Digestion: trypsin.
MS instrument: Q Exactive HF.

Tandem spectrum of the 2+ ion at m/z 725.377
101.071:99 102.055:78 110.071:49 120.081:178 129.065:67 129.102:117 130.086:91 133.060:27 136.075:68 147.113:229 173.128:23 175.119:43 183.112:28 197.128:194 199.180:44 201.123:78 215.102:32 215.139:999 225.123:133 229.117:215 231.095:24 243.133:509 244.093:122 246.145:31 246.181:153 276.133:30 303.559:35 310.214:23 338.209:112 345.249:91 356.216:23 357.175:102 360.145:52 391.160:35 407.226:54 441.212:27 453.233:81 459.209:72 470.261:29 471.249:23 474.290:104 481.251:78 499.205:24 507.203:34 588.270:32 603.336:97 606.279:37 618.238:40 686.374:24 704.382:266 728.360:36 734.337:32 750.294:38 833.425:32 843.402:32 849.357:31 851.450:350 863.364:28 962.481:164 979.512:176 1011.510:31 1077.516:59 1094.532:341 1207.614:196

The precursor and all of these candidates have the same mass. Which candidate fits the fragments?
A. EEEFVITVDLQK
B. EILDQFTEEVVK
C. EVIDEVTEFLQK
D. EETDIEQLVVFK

(B)
b and y ions with a match: 1 for A, 13 for B, 2 for C and 2 for D.

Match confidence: firm
Assignments: 215.14 -> a2, 243.13 -> b2, 851.45 -> y7, 1094.53 -> y9, 704.38 -> y6, 147.11 -> y1, 229.12 -> internal LD, 1207.61 -> y10, 120.08 -> imm. F, 979.51 -> y8, 962.48 -> y8-NH3, 246.18 -> y2, 225.12 -> b2-H2O, 244.09 -> internal DQ, 129.10 -> y1-H2O, 338.21 -> b3-H2O, 474.29 -> y4, 357.18 -> internal LDQ, 101.07 -> imm. Q, 603.34 -> y5, 345.25 -> y3, 130.09 -> y1-NH3, 453.23 -> b4-H2O, 481.25 -> y8-H2O 2+, 201.12 -> internal LD-CO, 102.06 -> a1, 459.21 -> internal TEEV, 1077.52 -> y9-NH3, 728.36 -> b6-H2O, 391.16 -> internal DQF, 833.43 -> y7-H2O, 276.13 -> internal QF, 470.26 -> internal ILDQ, 231.10 -> internal TE, 686.37 -> y6-H2O, 356.22 -> b3, 471.25 -> b4